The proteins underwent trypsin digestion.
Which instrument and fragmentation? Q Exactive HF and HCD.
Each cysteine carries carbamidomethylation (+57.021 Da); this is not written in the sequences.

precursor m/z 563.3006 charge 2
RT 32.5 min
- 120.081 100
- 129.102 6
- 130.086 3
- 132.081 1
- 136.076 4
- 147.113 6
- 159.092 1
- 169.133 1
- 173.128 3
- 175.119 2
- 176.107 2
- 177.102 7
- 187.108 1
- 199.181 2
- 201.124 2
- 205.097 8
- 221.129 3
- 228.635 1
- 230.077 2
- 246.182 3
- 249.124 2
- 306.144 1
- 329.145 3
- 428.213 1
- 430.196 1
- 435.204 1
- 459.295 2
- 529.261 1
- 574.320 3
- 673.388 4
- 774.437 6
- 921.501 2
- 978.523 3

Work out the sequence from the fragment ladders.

Precursor record: m/z 563.3006 | charge 2+ | neutral mass 1124.587 Da.

The y series goes from the C-terminus, and its starting value is water plus a proton (19.018):
y1 147.113: +128.095 = K
y2 246.182: +99.069 = V
y4 459.295: +213.113 = a gap (could be G + R, or N + V, in either order)
y5 574.320: +115.025 = D
y6 673.388: +99.068 = V
y7 774.437: +101.049 = T
y8 921.501: +147.064 = F
y9 978.523: +57.022 = G
Interval from the last y ion to the full peptide (MH+): 147.07 = F

From these steps alone: FGFTVD[213.113]VK.

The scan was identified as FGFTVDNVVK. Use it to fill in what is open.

- NV: calculated 213.111, observed 213.113
Calculated mass 1124.587 Da; observed 1124.587 Da.

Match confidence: 99%
Fragment assignments:
120.081	immonium F
129.102	y1-H2O
130.086	y1-NH3
147.113	y1
173.128	internal-TV-CO
177.102	a2
201.124	internal-TV
205.097	b2
221.129	internal-FT-CO
230.077	internal-DN
246.182	y2
249.124	internal-FT
306.144	internal-GFT
329.145	internal-VDN
428.213	internal-VDNV
430.196	internal-TVDN
435.204	b4-H2O
459.295	y4
574.320	y5
673.388	y6
774.437	y7
921.501	y8
978.523	y9